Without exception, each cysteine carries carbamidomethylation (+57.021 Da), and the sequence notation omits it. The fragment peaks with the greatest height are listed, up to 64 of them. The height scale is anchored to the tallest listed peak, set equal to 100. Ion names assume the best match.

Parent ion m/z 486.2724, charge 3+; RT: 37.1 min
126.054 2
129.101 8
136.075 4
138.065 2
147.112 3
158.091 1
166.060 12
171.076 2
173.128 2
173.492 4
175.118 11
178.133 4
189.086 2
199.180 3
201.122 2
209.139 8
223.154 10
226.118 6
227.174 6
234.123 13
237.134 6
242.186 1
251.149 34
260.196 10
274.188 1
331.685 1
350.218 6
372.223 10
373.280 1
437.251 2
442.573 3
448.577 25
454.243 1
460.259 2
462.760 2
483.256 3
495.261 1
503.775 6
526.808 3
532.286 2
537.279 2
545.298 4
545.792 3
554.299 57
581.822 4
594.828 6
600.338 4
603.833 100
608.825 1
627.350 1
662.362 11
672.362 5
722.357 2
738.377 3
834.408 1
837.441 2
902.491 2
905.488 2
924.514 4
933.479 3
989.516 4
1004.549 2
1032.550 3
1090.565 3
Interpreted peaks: 136.075 = imm(Y), 158.091 = y1-NH3, 171.076 = int TS-H2O, 173.128 = int VT-CO, 175.118 = y1, 189.086 = int TS, 201.122 = int VT, 209.139 = int HV-CO, 223.154 = a2, 226.118 = int PQ, 237.134 = int HV, 251.149 = b2, 274.188 = y2, 331.685 = y5++, 350.218 = b3, 437.251 = y3, 448.577 = y11+++, 460.259 = y7++, 495.261 = y8-NH3++, 503.775 = y8++, 545.298 = y9-H2O++, 554.299 = y9++, 594.828 = y10-H2O++, 603.833 = y10++, 662.362 = y5, 672.362 = y11++, 902.491 = y7-NH3, 989.516 = y8-NH3, 1090.565 = y9-NH3
Sequences that fit:
  LHVTSTRPQYVR | 99%
PTMs: none; Molecular formula: C64H105N21O18; Monoisotopic mass: 1455.7946 Da; Share of listed intensity explained: 72%; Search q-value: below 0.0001; Protein: Nitric oxide synthase, inducible (Nos2, P29477); Observed mass: 1455.795 Da; Stretches of unproven order: T6-R7, P8-Q9

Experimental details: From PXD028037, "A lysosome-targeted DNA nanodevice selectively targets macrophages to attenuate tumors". The biological source of the sample is Mus musculus. Digestion was done with trypsin. The fragmentation method was HCD, and the measurements were made on Orbitrap Fusion Lumos.